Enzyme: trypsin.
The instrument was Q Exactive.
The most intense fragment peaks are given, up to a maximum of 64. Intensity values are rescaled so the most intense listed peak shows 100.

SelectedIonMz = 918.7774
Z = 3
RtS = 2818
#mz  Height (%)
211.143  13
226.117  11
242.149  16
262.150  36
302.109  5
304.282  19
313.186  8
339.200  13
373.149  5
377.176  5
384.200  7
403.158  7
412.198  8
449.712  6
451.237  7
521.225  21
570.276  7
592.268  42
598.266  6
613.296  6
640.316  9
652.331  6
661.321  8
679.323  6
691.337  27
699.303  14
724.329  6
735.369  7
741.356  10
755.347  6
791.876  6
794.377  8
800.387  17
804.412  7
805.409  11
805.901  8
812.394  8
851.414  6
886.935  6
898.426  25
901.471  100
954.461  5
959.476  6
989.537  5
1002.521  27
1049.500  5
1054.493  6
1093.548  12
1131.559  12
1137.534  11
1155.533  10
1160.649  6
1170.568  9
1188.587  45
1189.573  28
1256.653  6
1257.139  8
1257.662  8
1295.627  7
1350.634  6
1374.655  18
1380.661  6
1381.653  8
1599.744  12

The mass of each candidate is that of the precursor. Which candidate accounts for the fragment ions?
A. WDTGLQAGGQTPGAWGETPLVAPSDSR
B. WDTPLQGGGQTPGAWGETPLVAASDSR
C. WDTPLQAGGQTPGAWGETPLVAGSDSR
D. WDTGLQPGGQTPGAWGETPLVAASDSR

C
Ion types: b and y; matched: 4 for A, 7 for B, 21 for C and 5 for D.

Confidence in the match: firm, 99%
What each peak is: 262.150 y2, 377.176 y3, 521.225 y5, 592.268 y6, 691.337 y7, 804.412 y8, 901.471 y9, 451.237 y9^2+, 1002.521 y10, 1131.559 y11, 1188.587 y12, 1374.655 y13, 800.387 y16^2+, 302.109 b2, 403.158 b3, 613.296 b5, 741.356 b6, 812.394 b7, 1054.493 b10, 1155.533 b11, 1380.661 b14, 1170.568 y12-H2O, 679.323 y13-NH3^2+, 791.876 y16-NH3^2+, 724.329 b6-NH3, 794.377 b7-H2O, 851.414 b8-H2O, 1137.534 b11-H2O, 211.143 int PL, 226.117 int PGA, 242.149 int LQ, 313.186 int LQA, 339.200 int PLQ, 373.149 int WGE, 412.198 int PGAW, 1381.653 b14 M+1